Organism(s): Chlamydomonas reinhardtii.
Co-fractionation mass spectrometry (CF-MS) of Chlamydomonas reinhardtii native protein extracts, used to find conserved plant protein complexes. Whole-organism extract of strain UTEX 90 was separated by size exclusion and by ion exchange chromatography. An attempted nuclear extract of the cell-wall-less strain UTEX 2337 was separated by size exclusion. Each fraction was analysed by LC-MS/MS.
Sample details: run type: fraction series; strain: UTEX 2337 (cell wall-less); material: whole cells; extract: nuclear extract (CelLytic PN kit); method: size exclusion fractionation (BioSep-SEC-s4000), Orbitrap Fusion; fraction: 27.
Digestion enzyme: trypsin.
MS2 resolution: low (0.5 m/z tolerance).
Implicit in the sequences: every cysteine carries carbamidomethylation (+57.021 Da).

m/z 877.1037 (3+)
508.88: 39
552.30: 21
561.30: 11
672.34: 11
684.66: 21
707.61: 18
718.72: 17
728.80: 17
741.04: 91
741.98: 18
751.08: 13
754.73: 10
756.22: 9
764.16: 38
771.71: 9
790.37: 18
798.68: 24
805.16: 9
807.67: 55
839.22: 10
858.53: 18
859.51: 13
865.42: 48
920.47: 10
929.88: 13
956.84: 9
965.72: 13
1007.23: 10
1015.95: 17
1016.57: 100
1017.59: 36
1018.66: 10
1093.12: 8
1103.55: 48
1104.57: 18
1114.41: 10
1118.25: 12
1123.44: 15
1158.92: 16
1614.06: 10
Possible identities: {"EALADVTAINKTDLASPETQEQER": "90%"}
Mass error: +0.5 ppm; Matched intensity: 59%; From protein: PB1 domain-containing protein (CHLRE_10g430501v5, A0A2K3D9U2); Organism: Chlamydomonas reinhardtii
Peak annotations:
508.88: 39 "y8^2"
552.30: 21 "y9^2"
561.30: 11 "y4"
672.34: 11 "unassigned"
684.66: 21 "unassigned"
707.61: 18 "unassigned"
718.72: 17 "unassigned"
728.80: 17 "b14^2"
741.04: 91 "unassigned"
741.98: 18 "unassigned"
751.08: 13 "unassigned"
754.73: 10 "unassigned"
756.22: 9 "unassigned"
764.16: 38 "b15^2"
771.71: 9 "unassigned"
790.37: 18 "y6"
798.68: 24 "b16-18^2"
805.16: 9 "unassigned"
807.67: 55 "b16^2"
839.22: 10 "unassigned"
858.53: 18 "unassigned"
859.51: 13 "unassigned"
865.42: 48 "unassigned"
920.47: 10 "b18^2"
929.88: 13 "y16^2"
956.84: 9 "unassigned"
965.72: 13 "y17^2"
1007.23: 10 "y18-18^2"
1015.95: 17 "y18^2"
1016.57: 100 "y8"
1017.59: 36 "y8 13C"
1018.66: 10 "unassigned"
1093.12: 8 "unassigned"
1103.55: 48 "y9"
1104.57: 18 "y9 13C"
1114.41: 10 "unassigned"
1118.25: 12 "unassigned"
1123.44: 15 "y20^2"
1158.92: 16 "y21^2"
1614.06: 10 "b16"